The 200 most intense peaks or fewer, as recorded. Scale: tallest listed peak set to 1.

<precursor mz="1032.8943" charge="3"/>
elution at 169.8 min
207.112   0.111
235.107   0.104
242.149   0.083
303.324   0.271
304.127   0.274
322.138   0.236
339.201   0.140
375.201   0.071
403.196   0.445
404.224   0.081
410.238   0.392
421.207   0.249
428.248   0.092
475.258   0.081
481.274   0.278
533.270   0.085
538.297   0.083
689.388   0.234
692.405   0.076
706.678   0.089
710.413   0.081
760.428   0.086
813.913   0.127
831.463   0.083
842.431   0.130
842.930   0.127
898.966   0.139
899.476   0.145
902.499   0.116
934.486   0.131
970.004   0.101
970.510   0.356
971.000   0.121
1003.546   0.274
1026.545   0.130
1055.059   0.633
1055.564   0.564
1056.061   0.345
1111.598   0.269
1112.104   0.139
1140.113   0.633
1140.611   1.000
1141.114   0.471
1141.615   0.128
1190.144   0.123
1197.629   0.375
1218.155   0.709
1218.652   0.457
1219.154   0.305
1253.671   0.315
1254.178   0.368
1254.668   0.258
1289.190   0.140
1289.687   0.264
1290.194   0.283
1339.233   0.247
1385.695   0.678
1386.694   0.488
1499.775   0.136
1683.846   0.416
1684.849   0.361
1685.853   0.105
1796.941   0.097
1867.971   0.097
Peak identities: 404.224: y4, 475.258: y5 +A, 689.388: y7 +TI, 760.428: y8 +A, 831.463: y9 +A, 902.499: y10 +A, 1003.546: y11 +T, 1140.611: y12 +H, 1197.629: y13 +G, 1385.695: y15 +GM, 813.913: y18(2+) +GAI, 1683.846: y19 +G, 842.431: y19(2+), 1796.941: y20 +L, 898.966: y20(2+), 1867.971: y21 +A, 934.486: y21(2+), 970.004: y22(2+) +A, 1026.545: y23(2+) +L, 1055.059: y24(2+) +G, 1111.598: y25(2+) +L, 1140.113: y26(2+) +G, 1218.155: y28(2+) +GV, 1253.671: y29(2+) +A, 1289.190: y30(2+) +A, 235.107: b2 +AY, 322.138: b3 +S, 421.207: b4 +V, 304.127: b3-H2O, 403.196: b4-H2O, 207.112: a2, 242.149: internal VAA, 842.930: y19(2+)+i, 899.476: y20(2+)+i, 1055.564: y24(2+)+i, 1056.061: y24(2+)+2i, 1112.104: y25(2+)+i, 1141.615: y12+i, 1218.652: y28(2+)+i, 1219.154: y28(2+)+2i, 1254.178: y29(2+)+i, 1289.687: y30(2+)+i, 1290.194: y30(2+)+2i, 1386.694: y15+i, 1684.849: y19+i, 1685.853: y19+2i
Leading candidate: AYSVVAAGVGLGLAALGGAIGMGHTAAATIAGTAR (prob. 99%)
Explained intensity: 79%; Bonds covered: 25 of 34; Measured neutral mass: 3095.661 Da

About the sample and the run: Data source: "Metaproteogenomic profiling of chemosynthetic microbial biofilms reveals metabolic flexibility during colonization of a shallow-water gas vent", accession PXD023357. Recorded for this sample: organism: microbial mat metagenome (Epsilon- and Gammaproteobacteria); material: filamentous microbial biofilm; setting: shallow-water marine gas vent, about 3 m depth; extract: total protein, Laemmli buffer and urea, in-gel trypsin digest; method: label-free nanoLC-MS/MS, C18, Q Exactive HF, data-dependent acquisition. Digestion enzyme: trypsin.